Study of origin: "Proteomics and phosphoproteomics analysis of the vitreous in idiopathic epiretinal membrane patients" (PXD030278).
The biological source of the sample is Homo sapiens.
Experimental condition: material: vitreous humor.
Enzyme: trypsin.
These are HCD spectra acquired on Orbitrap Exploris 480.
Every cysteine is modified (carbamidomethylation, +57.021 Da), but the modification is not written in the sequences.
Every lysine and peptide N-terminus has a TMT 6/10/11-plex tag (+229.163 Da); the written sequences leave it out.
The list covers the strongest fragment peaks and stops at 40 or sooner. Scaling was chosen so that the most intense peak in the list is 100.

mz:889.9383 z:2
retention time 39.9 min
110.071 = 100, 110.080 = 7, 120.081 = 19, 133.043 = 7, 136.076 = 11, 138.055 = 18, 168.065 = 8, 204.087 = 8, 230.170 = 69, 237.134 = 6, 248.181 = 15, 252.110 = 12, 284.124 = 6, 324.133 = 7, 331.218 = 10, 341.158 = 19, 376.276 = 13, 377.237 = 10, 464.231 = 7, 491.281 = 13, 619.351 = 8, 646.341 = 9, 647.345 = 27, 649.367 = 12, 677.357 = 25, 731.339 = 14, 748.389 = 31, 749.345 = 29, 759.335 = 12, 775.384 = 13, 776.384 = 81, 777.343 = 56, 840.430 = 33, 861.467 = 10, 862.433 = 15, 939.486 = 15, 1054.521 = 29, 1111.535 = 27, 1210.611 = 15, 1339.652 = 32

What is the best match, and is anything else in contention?
FNWYVDGVEVHNA (very high)

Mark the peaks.
110.071	Imm-H
120.081	Imm-F
136.076	Imm-Y
230.170	cleaved tag
237.134	VH internal
252.110	HN internal
324.133	y3-NH3
341.158	y3
377.237	b1
491.281	b2
649.367	a3
677.357	b3
840.430	b4
939.486	b5
1054.521	b6
1111.535	b7
1210.611	b8
1339.652	b9

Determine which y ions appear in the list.
y3.

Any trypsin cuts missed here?
Zero.

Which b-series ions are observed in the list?
b1, b2, b3, b4, b5, b6, b7, b8 and b9.